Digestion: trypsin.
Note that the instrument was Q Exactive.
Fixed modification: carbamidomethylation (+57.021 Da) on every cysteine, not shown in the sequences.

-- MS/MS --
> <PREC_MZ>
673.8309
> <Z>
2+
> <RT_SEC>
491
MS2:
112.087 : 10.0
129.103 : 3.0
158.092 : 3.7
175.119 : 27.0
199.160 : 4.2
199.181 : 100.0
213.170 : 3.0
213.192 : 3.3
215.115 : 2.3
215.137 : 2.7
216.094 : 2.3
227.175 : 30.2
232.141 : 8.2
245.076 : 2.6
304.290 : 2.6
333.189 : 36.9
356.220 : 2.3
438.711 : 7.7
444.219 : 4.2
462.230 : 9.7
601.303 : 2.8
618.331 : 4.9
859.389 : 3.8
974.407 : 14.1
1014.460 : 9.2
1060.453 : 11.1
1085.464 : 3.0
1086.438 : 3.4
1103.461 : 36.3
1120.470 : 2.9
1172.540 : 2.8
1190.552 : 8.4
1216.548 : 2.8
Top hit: LIEDEERETGR
Confidence: confident, 99%
Other possibilities: none
PTMs: none | Theoretical neutral mass: 1345.6474 Da | Error: -0.1 ppm | Matched intensity: 87% | Neutral mass: 1345.647 Da
Peaks accounted for: y1 (175.119), y2 (232.141), y3 (333.189), y4 (462.230), y5 (618.331), y7^2 (438.711), y9 (1120.470), b2 (227.175), b3 (356.220), b8 (1014.460), b10 (1172.540), y1-NH3 (158.092), y2-NH3 (215.115), y4-H2O (444.219), y5-NH3 (601.303), y7-NH3 (859.389), y8-NH3 (974.407), y9-NH3 (1103.461), y10-NH3 (1216.548), a2 (199.181), internal-ED (245.076), immonium R-NH3 (112.087)